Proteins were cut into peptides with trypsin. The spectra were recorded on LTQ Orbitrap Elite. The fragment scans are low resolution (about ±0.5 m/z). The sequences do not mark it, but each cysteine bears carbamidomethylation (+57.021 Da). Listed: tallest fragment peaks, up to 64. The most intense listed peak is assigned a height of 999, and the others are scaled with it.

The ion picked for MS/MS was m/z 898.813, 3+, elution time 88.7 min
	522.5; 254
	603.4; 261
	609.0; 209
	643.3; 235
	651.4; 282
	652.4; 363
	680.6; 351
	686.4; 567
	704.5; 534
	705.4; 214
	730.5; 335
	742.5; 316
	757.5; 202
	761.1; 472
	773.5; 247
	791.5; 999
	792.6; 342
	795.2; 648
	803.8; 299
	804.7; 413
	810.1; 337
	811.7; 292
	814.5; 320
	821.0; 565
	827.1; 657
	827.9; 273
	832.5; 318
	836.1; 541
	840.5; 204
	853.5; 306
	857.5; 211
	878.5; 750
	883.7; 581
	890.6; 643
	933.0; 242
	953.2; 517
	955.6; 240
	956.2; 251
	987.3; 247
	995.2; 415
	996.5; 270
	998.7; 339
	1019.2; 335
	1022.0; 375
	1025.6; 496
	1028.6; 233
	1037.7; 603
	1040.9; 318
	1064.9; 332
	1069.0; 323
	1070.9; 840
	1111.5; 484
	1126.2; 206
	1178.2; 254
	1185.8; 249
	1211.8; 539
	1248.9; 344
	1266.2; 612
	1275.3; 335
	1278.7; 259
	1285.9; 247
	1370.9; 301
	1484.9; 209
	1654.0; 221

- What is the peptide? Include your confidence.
  1) VVPLIENLFCGQISSFVSTNQTLK - firm, 99%

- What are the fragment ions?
  791.5 is y7; 890.6 is y8; 1037.7 is y9; 1211.8 is y11; 704.5 is y6; 1025.6 is b9; 1248.9 is y22^2; 792.6 is y7 iso1; 742.5 is b13^2; 1370.9 is b12; 651.4 is b6; 603.4 is y5; 522.5 is b5; 1185.8 is b10; 773.5 is y7-H2O; 987.3 is b18-H2O^2; 705.4 is y6 iso1

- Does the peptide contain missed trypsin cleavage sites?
  None were missed.